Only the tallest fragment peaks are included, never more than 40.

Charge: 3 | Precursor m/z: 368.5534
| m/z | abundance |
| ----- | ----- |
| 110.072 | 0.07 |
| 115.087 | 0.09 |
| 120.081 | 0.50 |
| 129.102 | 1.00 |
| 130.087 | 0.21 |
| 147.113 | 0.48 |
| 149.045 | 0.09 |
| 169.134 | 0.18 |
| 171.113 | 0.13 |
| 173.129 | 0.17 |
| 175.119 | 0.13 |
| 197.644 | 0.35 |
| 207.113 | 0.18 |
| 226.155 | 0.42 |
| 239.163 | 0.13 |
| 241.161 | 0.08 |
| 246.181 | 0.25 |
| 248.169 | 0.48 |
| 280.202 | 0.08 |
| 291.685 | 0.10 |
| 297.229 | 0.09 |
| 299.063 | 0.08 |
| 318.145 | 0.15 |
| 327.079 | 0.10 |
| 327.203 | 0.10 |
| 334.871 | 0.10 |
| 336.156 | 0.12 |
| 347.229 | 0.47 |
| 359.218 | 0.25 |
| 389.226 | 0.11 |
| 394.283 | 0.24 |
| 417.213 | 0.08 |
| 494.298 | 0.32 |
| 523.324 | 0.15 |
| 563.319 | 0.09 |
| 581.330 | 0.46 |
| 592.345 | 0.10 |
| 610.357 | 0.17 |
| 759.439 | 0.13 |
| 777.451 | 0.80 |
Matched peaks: 120.081 -> F immonium, 129.102 -> y1-H2O+, 130.087 -> y1-NH3+, 147.113 -> y1+, 171.113 -> a2+, 226.155 -> internal-PK, 246.181 -> y2+, 318.145 -> internal-SFT-H2O, 327.203 -> b3+, 334.871 -> y9+++, 336.156 -> internal-SFT, 347.229 -> y3+, 389.226 -> y7++, 494.298 -> y4+, 523.324 -> b5+, 563.319 -> y5-H2O+, 581.330 -> y5+, 592.345 -> b6-H2O+, 610.357 -> b6+, 759.439 -> y7-H2O+, 777.451 -> y7+
Hits:
  TPKPVSFTVK (confidence 99%)
Molecular formula: C52H86N12O14
Calculated mass: 1102.6386 Da
Bond coverage: 7 of 9
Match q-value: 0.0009
From protein: Cathelicidin antimicrobial peptide (CAMP, P49913)
Cleavage: one end was not made by the enzyme

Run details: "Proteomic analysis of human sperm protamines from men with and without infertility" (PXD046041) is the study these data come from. The sample originates from Homo sapiens. The sample: material: sperm; extract: acid-extracted protamines, gel bands of protamine 1 and 2. Digested with trypsin. Run on Orbitrap Fusion Lumos.